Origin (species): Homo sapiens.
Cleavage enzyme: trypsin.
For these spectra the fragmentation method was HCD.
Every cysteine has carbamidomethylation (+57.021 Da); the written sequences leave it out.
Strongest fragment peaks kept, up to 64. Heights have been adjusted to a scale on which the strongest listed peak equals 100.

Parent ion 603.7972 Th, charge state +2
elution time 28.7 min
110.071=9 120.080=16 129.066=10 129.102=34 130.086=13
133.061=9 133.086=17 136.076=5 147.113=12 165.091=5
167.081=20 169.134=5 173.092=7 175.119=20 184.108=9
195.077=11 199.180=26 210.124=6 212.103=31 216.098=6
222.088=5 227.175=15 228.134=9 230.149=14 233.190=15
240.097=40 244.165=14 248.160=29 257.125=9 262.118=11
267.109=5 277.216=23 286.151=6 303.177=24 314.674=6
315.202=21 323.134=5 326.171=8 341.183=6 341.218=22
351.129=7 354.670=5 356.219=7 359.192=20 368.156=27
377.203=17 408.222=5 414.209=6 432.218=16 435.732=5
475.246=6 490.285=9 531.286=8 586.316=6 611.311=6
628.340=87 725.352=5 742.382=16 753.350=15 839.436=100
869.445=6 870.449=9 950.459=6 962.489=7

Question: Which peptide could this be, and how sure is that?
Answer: (-17.03)-QQQPNPVEQR (confidence 99%)

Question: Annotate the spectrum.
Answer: 839.436 is y7, 628.340 is y5, 240.097 is b2, 212.103 is a2, 368.156 is b3, 303.177 is y2, 175.119 is y1, 742.382 is y6, 432.218 is y3, 257.125 is int. QQ, 531.286 is y4, 326.171 is int. PVE, 351.129 is b3-NH3, 475.246 is y8-H2O²⁺, 414.209 is y3-H2O, 314.674 is y5²⁺, 611.311 is y5-NH3, 950.459 is y8-NH3, 286.151 is y2-NH3, 222.088 is b2-H2O, 408.222 is int. PNPV, 725.352 is y6-NH3